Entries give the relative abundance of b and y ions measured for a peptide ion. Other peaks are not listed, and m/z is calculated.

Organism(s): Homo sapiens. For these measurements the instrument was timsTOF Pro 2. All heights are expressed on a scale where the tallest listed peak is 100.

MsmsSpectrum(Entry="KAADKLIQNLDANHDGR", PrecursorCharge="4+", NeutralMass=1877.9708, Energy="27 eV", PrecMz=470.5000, moz=np.array([232.140,347.167,386.203,392.670,434.766,449.212,484.226,506.234,514.298,570.263,598.269,605.843,626.805,627.382,641.362,669.306,683.347,698.383,747.395,784.333,897.417,982.568]), rel=np.array([26,70,31,44,10,43,84,47,23,54,84,11,24,40,29,100,30,12,47,23,36,23]), ion=["y2","y3","b4","y7 2+","b8 2+","y8 2+","y4","y9 2+","b5","y10 2+","y5","b11 2+","y11 2+","b6","b12 2+","y6","y12 2+","b13 2+","y13 2+","y7","y8","b9"])

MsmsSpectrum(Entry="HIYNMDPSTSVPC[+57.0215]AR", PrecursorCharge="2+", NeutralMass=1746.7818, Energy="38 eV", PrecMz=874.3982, moz=np.array([251.150,406.187,414.214,503.239,528.257,602.308,659.297,689.340,774.324,877.420,974.472,1089.499,1146.488,1220.540,1245.557,1334.583,1497.646,1502.640]), rel=np.array([86,14,27,69,36,48,55,33,100,12,38,85,51,26,72,12,48,51]), ion=["b2","y3","b3","y4","b4","y5","b5","y6","b6","y8","y9","y10","b10","y11","b11","y12","y13","b13"])

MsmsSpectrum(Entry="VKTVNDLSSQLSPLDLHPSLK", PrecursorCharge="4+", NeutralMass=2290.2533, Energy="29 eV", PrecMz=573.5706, moz=np.array([260.197,329.182,329.218,428.287,444.282,461.771,510.298,553.814,657.357,674.385,694.425,717.901,770.441,809.452,922.536,1019.588,1072.563,1106.620,1219.704]), rel=np.array([71,26,71,28,100,81,79,79,36,72,36,28,60,15,67,74,50,14,33]), ion=["y2","b6 2+","b3","b4","y4","y8 2+","y9 2+","y10 2+","b6","y12 2+","y6","y13 2+","b7","y7","y8","y9","b10","y10","y11"])

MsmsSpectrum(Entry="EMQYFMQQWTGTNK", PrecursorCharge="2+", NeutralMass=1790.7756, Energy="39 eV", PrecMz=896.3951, moz=np.array([261.090,261.156,362.203,389.149,419.225,520.273,552.212,699.281,706.352,830.321,834.410,958.380,962.469,1086.438,1093.510,1240.578,1272.518,1403.641,1531.700]), rel=np.array([27,49,28,72,100,50,29,29,62,18,60,16,46,14,29,37,8,16,25]), ion=["b2","y2","y3","b3","y4","y5","b4","b5","y6","b6","y7","b7","y8","b8","y9","y10","b9","y11","y12"])

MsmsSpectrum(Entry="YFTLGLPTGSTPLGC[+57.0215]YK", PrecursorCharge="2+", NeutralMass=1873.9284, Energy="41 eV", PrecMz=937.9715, moz=np.array([311.139,412.187,470.207,525.271,527.228,582.292,640.312,695.376,737.365,792.429,838.413,925.445,982.466,1083.514,1180.567,1293.651,1350.672,1463.756,1564.804]), rel=np.array([13,34,16,10,12,11,4,42,19,11,22,5,18,10,100,22,12,5,11]), ion=["b2","b3","y3","b4","y4","b5","y5","b6","y6","b7","y7","y8","y9","y10","y11","y12","y13","y14","y15"])

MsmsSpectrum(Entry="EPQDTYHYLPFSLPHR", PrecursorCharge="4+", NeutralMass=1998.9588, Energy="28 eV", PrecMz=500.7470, moz=np.array([312.178,409.231,427.238,522.315,571.236,609.347,756.415,853.468,1034.421]), rel=np.array([20,100,28,21,8,50,10,33,34]), ion=["y2","y3","y7 2+","y4","b5","y5","y6","y7","b8"])

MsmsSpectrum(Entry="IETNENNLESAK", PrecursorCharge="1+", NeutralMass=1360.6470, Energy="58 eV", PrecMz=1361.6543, moz=np.array([434.225,547.309,661.352,701.310,775.394,904.437,928.437,1057.480,1144.512]), rel=np.array([23,100,41,73,15,39,15,38,31]), ion=["y4","y5","y6","b6","y7","y8","b8","b9","b10"])

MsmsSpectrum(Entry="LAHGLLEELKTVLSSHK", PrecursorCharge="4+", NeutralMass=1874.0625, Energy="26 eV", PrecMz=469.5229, moz=np.array([322.187,371.204,458.236,492.293,863.462,1012.615]), rel=np.array([100,31,35,72,15,15]), ion=["b3","y3","y4","b5","b8","y9"])

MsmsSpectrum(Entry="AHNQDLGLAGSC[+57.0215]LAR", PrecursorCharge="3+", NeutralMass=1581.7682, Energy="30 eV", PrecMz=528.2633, moz=np.array([209.103,246.156,260.139,303.655,323.146,359.240,368.672,425.214,451.205,509.279,519.271,566.232,606.303,663.324,679.316,734.361,736.337,849.421,904.467]), rel=np.array([29,17,24,50,40,14,47,28,28,20,28,100,54,48,32,13,87,7,8]), ion=["b2","y2","y4 2+","y5 2+","b3","y3","b7 2+","b8 2+","b4","y10 2+","y4","b5","y5","y6","b6","y7","b7","b8","y9"])